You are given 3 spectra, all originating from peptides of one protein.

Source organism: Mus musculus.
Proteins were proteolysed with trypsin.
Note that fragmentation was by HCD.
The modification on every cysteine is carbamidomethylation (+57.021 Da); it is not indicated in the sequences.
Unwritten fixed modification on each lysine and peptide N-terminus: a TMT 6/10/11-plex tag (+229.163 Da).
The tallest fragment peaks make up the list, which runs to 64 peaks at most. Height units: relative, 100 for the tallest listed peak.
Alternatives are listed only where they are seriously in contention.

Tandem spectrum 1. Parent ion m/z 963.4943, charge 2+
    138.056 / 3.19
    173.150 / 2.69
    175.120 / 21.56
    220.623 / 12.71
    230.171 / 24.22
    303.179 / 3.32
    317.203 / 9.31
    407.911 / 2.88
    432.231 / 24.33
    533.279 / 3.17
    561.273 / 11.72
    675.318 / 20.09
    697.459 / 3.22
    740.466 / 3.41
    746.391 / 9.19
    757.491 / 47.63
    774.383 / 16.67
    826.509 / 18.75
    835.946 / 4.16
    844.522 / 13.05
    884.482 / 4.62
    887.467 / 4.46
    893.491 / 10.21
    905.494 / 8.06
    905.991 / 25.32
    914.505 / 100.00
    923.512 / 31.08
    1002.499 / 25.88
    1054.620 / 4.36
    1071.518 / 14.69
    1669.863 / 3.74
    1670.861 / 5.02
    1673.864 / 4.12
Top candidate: SDENVLDS[Phospho]PKQR
Estimated confidence: high
Matched peaks:
| m/z | ion |
|---|---|
| 175.12 | y1 |
| 230.17 | cleaved tag |
| 303.18 | y2 |
| 317.20 | b1 |
| 432.23 | b2 |
| 533.28 | a3 |
| 561.27 | b3 |
| 675.32 | b4 |
| 740.47 | y4-NH3 |
| 746.39 | a5 |
| 757.49 | y4 |
| 774.38 | b5 |
| 826.51 | y5-H3PO4 |
| 887.47 | b6 |
| 914.51 | precursor-H3PO4++ |
| 1002.50 | b7 |
| 1054.62 | y7-H3PO4 |
| 1071.52 | b8-H3PO4 |

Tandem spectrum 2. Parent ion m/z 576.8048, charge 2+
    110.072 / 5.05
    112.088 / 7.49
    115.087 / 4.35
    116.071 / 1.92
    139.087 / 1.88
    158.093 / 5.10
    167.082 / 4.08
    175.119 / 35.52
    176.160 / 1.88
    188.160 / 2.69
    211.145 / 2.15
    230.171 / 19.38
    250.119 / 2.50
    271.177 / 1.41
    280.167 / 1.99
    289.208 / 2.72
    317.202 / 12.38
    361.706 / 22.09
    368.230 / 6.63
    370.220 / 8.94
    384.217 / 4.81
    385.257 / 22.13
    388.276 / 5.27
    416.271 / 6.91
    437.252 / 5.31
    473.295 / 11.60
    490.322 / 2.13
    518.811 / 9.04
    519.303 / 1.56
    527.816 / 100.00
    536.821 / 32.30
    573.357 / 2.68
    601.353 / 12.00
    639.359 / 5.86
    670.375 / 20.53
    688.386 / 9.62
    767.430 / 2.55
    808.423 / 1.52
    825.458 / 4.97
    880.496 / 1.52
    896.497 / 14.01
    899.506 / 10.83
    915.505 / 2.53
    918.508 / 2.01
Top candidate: SVGQS[Phospho]PLR
Estimated confidence: high
Matched peaks:
| m/z | ion |
|---|---|
| 112.09 | R-NH3 immonium |
| 158.09 | y1-NH3 |
| 175.12 | y1 |
| 211.15 | internal PL |
| 230.17 | cleaved tag |
| 271.18 | y2-NH3 |
| 289.21 | a1 |
| 317.20 | b1 |
| 368.23 | y3-NH3 |
| 385.26 | y3 |
| 388.28 | a2 |
| 416.27 | b2 |
| 473.30 | b3 |
| 527.82 | precursor-H3PO4++ |
| 573.36 | a4 |
| 601.35 | b4 |
| 639.36 | y6-H3PO4 |
| 670.38 | b5-H3PO4 |
| 767.43 | b6-H3PO4 |

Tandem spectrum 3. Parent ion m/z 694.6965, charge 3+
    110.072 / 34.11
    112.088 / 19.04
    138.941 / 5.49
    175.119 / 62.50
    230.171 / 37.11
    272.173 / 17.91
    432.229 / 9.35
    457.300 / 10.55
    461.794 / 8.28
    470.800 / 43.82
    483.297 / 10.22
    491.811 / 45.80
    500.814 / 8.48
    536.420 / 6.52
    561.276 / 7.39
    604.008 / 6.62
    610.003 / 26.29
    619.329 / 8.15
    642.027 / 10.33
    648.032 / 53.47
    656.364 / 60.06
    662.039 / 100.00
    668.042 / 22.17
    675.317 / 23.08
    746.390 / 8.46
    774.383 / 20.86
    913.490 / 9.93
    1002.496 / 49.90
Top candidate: SDENVLDS[Phospho]PKQRR
Estimated confidence: high
Matched peaks:
| m/z | ion |
|---|---|
| 112.09 | R-NH3 immonium |
| 175.12 | y1 |
| 230.17 | cleaved tag |
| 432.23 | b2 |
| 457.30 | y5++ |
| 491.81 | y6-H3PO4++ |
| 561.28 | b3 |
| 662.04 | precursor-H3PO4+++ |
| 675.32 | b4 |
| 746.39 | a5 |
| 774.38 | b5 |
| 1002.50 | b7 |

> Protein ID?
Bridge-like lipid transfer protein family member 1 (Bltp1, A2AAE1).